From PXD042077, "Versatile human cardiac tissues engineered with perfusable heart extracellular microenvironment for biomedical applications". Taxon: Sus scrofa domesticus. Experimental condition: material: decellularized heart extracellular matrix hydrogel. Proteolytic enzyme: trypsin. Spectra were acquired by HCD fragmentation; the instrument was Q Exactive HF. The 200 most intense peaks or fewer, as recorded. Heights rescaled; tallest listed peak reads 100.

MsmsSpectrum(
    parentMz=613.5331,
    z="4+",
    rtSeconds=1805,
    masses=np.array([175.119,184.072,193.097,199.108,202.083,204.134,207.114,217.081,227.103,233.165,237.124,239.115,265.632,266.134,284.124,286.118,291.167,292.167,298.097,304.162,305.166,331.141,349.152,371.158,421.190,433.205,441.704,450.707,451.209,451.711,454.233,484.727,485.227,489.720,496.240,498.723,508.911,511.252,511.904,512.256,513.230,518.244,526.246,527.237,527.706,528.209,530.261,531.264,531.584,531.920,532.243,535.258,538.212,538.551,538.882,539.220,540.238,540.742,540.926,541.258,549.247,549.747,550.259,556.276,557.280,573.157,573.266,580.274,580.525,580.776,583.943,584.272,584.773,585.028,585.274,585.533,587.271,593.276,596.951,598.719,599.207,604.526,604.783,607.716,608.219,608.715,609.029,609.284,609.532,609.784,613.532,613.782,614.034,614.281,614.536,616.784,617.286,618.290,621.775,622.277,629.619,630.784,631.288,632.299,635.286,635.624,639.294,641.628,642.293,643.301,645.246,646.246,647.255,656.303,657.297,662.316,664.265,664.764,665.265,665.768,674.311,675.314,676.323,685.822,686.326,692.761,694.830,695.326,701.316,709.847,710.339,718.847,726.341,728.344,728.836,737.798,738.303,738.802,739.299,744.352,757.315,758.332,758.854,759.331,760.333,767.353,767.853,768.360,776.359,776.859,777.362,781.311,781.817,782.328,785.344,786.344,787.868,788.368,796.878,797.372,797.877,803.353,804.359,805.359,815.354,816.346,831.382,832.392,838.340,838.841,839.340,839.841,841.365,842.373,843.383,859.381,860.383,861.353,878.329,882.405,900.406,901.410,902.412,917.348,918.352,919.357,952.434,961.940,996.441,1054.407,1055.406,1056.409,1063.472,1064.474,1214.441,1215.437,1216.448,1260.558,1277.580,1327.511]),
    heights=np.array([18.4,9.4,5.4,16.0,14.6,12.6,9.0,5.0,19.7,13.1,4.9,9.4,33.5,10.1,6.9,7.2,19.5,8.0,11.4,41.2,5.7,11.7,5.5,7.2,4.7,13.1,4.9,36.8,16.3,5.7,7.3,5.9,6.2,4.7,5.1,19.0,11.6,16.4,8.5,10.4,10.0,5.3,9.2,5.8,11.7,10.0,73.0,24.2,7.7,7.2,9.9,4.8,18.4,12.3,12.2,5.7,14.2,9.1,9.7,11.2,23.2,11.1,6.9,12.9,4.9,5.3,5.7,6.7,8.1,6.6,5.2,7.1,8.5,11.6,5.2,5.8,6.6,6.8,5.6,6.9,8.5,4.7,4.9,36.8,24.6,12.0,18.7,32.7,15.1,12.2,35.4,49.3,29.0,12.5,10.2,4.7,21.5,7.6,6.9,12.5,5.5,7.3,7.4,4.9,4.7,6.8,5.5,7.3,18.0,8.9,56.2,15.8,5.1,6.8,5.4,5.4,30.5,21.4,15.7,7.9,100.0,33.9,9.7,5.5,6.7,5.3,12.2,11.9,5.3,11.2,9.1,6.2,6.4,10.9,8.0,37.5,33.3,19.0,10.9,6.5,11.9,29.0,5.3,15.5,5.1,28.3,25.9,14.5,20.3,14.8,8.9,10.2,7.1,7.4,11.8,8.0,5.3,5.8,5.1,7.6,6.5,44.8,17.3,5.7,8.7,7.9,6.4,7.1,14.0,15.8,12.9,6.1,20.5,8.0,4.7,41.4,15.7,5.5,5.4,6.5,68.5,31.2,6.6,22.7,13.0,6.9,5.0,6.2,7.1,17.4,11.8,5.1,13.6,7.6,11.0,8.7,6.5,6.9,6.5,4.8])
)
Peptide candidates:
* DEREDITHTYKYPEGSPEER, near certain
Modified residues: none; Monoisotopic mass: 2450.0986 Da; Precursor mass error: +1.9 ppm; Matched intensity: 59%; Organism: Sus scrofa; Observed mass: 2450.103 Da; Order not shown by the fragments: E2-D5
Marked peaks:
- y1, 175.12
- y2, 304.16
- y3, 433.21
- y4, 530.26
- y4^2, 265.63
- y5, 617.29
- y6, 674.31
- y7, 803.35
- y8, 900.41
- y8^2, 450.71
- y9, 1063.47
- y9^2, 532.24
- y12^2, 728.34
- y13^2, 796.88
- y13^3, 531.58
- y19^4, 584.77
- b5, 645.25
- b6, 758.33
- b7, 859.38
- b8, 996.44
- b8^2, 498.72
- b9^2, 549.25
- b10, 1260.56
- b10^2, 630.78
- b11^2, 694.83
- b12^2, 776.36
- b13^3, 550.26
- b14^3, 593.28
- y4-NH3, 513.23
- y6-H2O, 656.30
- y7-H2O, 785.34
- y8-H2O^2, 441.70
- y13-H2O^2, 787.87
- b6-NH3^2, 371.16
- b7-H2O, 841.37
- b7-H2O^2, 421.19
- b8-H2O^2, 489.72
- b9-H2O^2, 540.24
- b10-H2O^2, 621.78
- b11-H2O^2, 685.82
- b12-H2O^2, 767.35
- b16-H2O^2, 952.43
- a2, 217.08
- a7, 831.38
- parent-H2O^4, 609.03
- parent^4, 613.53
- int(PE-CO), 199.11
- int(PE), 227.10
- int(TH), 239.12
- int(PEG), 284.12
- int(YK), 292.17
- int(TYKY), 556.28
- y4^2 13C, 266.13
- y2 13C, 305.17
- y8^2 13C, 451.21
- y8^2 13C2, 451.71
- y4 13C, 531.26
- y13^3 13C, 531.92
- b9-H2O^2 13C, 540.74
- b9^2 13C, 549.75
- int(TYKY) 13C, 557.28
- y19^4 13C, 585.03
- y19^4 13C2, 585.27
- parent-H2O^4 13C, 609.28
- parent-H2O^4 13C2, 609.53
- parent-H2O^4 13C3, 609.78
- parent^4 13C, 613.78
- parent^4 13C2, 614.03
- parent^4 13C3, 614.28
- y5 13C, 618.29
- b10^2 13C, 631.29
- b5 13C, 646.25
- b5 13C2, 647.26
- y6 13C, 675.31
- y6 13C2, 676.32
- b11-H2O^2 13C, 686.33
- b11^2 13C, 695.33
- b6 13C, 759.33
- b6 13C2, 760.33
- b12-H2O^2 13C, 767.85
- b12-H2O^2 13C2, 768.36
- b12^2 13C, 776.86
- b12^2 13C2, 777.36
- y7-H2O 13C, 786.34
- y13-H2O^2 13C, 788.37
- y7 13C, 804.36
- y7 13C2, 805.36
- b7-H2O 13C, 842.37
- b7-H2O 13C2, 843.38
- b7 13C, 860.38
- y8 13C, 901.41
- y8 13C2, 902.41
- y9 13C, 1064.47